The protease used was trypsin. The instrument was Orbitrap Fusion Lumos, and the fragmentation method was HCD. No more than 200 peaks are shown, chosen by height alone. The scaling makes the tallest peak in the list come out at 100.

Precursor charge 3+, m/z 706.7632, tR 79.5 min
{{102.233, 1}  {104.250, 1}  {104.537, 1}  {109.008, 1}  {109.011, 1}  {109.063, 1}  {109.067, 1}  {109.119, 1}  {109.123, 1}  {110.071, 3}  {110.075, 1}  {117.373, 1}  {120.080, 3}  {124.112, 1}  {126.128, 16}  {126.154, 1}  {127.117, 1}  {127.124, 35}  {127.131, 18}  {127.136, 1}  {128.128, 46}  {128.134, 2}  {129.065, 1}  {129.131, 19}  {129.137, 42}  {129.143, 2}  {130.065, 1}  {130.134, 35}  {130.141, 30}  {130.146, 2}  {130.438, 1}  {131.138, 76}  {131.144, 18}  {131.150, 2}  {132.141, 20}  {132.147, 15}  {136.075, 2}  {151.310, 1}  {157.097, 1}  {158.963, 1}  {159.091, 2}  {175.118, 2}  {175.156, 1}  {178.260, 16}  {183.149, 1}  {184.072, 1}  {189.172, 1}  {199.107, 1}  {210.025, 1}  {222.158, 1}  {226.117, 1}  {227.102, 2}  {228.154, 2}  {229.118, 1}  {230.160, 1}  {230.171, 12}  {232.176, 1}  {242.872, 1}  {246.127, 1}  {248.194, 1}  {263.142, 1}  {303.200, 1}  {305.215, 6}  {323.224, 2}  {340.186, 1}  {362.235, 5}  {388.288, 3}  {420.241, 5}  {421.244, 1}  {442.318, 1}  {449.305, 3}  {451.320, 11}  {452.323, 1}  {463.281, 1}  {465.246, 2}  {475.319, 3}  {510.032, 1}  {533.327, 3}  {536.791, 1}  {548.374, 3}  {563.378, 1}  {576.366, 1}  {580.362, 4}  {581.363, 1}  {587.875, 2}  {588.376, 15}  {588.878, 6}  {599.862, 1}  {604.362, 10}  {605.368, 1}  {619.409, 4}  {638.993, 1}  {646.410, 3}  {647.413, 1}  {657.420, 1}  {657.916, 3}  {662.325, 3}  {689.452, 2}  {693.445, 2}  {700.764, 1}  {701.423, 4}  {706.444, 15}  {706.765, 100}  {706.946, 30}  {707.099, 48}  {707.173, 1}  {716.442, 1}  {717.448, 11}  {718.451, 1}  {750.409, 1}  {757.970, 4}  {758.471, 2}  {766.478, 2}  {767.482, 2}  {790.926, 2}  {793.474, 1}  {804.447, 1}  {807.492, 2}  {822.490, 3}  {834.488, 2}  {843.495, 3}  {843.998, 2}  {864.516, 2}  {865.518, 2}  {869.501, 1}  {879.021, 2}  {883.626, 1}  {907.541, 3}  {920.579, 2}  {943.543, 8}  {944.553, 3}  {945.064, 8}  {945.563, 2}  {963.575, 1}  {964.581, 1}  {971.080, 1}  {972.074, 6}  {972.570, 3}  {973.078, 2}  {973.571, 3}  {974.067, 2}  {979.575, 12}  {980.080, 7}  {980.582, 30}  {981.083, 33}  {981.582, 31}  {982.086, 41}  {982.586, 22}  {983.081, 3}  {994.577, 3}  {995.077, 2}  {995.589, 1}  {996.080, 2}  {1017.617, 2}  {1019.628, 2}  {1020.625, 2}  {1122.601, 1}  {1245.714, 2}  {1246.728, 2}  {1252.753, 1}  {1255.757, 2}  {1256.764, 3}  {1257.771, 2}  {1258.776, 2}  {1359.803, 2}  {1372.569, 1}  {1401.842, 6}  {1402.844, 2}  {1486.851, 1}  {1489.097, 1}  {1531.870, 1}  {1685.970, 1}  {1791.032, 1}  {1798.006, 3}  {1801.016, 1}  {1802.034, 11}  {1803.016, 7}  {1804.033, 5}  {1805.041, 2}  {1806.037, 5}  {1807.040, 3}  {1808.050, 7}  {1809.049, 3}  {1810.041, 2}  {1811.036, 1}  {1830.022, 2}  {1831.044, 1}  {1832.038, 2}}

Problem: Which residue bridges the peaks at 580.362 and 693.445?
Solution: Delta = 113.083; match: leucine or isoleucine (L/I) (residue mass 113.084).

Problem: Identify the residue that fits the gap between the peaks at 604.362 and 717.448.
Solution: The difference is 113.086, which corresponds to leucine or isoleucine (L/I), residue mass 113.084.

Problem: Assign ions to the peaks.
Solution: y1 +K(+304.21) 451.320, y2 +E 580.362, y3 +L 693.445, y4 +N 807.492, y5 +L 920.579, y7++ +VR 588.376, y9 +PE 1401.842, y9++ 701.423, y10++ +I 757.970, y11++ +E 822.490, y12++ +I 879.021, b1 +(+304.21)-G 362.235, b2 +I 475.319, b3 +E 604.362, b4 +I 717.448, b6 +PE 943.543, b8++ +VR 599.862, b12++ 834.488, a3 576.366, a4 689.452, parent-H2O+++ 700.764, parent+++ 706.765, int(EIP) 340.186, whole tag 305.215, reporter ion 126.128, reporter ion 127.124, reporter ion 127.131, reporter ion 127.136, reporter ion 128.128, reporter ion 128.134, reporter ion 129.131, reporter ion 129.137, reporter ion 129.143, reporter ion 130.134, reporter ion 130.141, reporter ion 130.146, reporter ion 131.138, reporter ion 131.144, reporter ion 131.150, reporter ion 132.141, reporter ion 132.147, y1 isotope 452.323, y2 isotope 581.363, y7++ isotope 588.878, b3 isotope 605.368, parent+++ isotope 707.099, b4 isotope 718.451, y10++ isotope 758.471, b6 isotope 944.553, b6 2nd isotope 945.563, y9 isotope 1402.844

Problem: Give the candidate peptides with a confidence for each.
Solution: (+304.21)-GIEIPEVRLNLEK(+304.21)
Assignment confidence: near certain

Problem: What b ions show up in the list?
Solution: b1, b2, b3, b4, b6, b8 and b12.